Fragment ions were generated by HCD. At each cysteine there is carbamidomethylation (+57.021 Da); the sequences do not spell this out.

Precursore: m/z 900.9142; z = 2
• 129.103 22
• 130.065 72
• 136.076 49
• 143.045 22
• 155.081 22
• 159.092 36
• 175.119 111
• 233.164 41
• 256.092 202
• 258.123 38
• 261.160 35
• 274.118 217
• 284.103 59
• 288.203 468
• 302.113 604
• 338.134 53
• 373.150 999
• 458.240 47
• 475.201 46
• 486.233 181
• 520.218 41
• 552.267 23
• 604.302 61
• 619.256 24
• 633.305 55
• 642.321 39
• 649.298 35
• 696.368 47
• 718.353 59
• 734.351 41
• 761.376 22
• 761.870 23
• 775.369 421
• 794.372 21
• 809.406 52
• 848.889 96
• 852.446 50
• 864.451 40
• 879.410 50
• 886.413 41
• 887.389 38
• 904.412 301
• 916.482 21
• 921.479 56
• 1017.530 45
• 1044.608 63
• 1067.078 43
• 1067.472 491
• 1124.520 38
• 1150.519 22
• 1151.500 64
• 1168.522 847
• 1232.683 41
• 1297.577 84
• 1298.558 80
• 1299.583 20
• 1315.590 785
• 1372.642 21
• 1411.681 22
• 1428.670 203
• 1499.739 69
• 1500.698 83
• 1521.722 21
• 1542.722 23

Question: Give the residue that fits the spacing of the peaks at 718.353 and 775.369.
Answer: The difference is 57.016, which corresponds to glycine (G), residue mass 57.021.

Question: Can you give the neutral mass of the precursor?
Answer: A neutral mass of 1799.814 Da follows from (m/z − 1.00728) × 2.

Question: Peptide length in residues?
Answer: Peptide length = 15 residues.

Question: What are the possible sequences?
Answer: DWALFTYEGNSNDIR
Posterior probability: 99%

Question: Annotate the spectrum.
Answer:
  136.076 immonium Y
  159.092 immonium W
  175.119 y1
  233.164 int LF-CO
  258.123 int WA
  261.160 int LF
  274.118 a2
  284.103 b2-H2O
  288.203 y2
  302.113 b2
  373.150 b3
  458.240 a4
  486.233 b4
  604.302 y5
  633.305 b5
  649.298 y11-H2O++
  718.353 y6
  734.351 b6
  775.369 y7
  879.410 b7-H2O
  887.389 y8-NH3
  904.412 y8
  1067.472 y9
  1150.519 y10-H2O
  1151.500 y10-NH3
  1168.522 y10
  1297.577 y11-H2O
  1298.558 y11-NH3
  1315.590 y11
  1428.670 y12

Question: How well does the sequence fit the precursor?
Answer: Using the theoretical m/z of 900.9130, one obtains an error of +1.3 ppm.

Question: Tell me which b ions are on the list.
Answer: b2, b3, b4, b5 and b6.

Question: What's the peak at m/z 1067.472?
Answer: You are looking at y9 at m/z 1067.472, which corresponds to the last 9 residues (YEGNSNDIR), charge 1+.